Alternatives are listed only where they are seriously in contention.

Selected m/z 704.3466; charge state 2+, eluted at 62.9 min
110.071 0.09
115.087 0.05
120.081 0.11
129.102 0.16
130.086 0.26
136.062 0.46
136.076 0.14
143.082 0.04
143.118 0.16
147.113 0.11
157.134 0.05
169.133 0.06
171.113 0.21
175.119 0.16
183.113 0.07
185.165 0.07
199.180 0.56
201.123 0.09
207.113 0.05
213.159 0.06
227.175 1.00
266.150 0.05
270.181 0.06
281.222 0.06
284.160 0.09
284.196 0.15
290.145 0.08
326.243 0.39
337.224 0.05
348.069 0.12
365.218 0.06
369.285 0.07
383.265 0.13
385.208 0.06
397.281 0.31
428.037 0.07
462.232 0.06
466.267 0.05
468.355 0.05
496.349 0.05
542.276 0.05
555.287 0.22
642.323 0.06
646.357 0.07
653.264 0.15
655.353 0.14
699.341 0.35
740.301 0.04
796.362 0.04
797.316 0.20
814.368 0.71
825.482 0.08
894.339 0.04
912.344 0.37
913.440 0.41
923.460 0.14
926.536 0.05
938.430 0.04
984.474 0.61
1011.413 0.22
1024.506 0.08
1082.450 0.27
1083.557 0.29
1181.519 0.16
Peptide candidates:
1) ILVAVDGSPVS[Phospho]DR (prob. 98%)
Modified residues: phosphorylation on S11 | Chemical formula: C57H99N16O23P | Precursor error: -1.4 ppm | Intensity explained: 72% | Bond coverage: 9 of 12 | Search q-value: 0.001 | Taxon: Pseudomonas aeruginosa
Ion assignments:
175.119 y1
290.145 y2
653.264 y5
740.301 y6
797.316 y7
912.344 y8
1011.413 y9
1082.450 y10
1181.519 y11
227.175 b2
326.243 b3
397.281 b4
496.349 b5
555.287 y5-H3PO4
642.323 y6-H3PO4
699.341 y7-H3PO4
814.368 y8-H3PO4
894.339 y8-H2O
913.440 y9-H3PO4
984.474 y10-H3PO4
542.276 y11-H3PO4++
199.180 a2
369.285 a4
468.355 a5
655.353 precursor-H3PO4++
143.118 VA-CO internal
171.113 VA internal
185.165 LV-CO internal
213.159 LV internal
266.150 SPV-H2O internal
270.181 VAV internal
284.160 SPV internal
284.196 LVA internal
383.265 LVAV internal
385.208 VAVD internal

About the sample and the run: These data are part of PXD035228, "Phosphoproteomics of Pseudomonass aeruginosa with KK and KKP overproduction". This sample is of Pseudomonas aeruginosa PAO1 origin. LB cultures with L-arabinose induction; urea lysis, trypsin digestion, reduction/alkylation, phosphopeptide enrichment; nano-LC (EASY-nLC 1000, 15 cm C18) with data-dependent MS/MS on Q Exactive Plus/HF; MaxQuant search. Recorded for this sample: strain: PAO1; genotype: overexpression of pfkA-pfkB-pfpC (KKP) from pHERD20T; treatment: L-arabinose induction; medium: LB with ampicillin. The digesting enzyme was trypsin. Instrument: Q Exactive HF (fragmentation by HCD).